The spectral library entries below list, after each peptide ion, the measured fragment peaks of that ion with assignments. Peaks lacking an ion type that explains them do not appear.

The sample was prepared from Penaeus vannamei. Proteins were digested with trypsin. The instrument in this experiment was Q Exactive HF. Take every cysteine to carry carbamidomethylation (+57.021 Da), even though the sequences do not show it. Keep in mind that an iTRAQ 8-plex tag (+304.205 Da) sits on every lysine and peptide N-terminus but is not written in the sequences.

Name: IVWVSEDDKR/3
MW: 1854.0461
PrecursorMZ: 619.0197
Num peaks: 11
159.091 669 immonium W
175.119 500 y1
304.212 999 y2++
361.726 252 y3++
418.294 746 b1
517.364 350 b2
607.418 225 y2
669.852 234 y8++
703.443 150 b3
719.384 308 y9++
1053.542 183 y6
Estimated confidence: near certain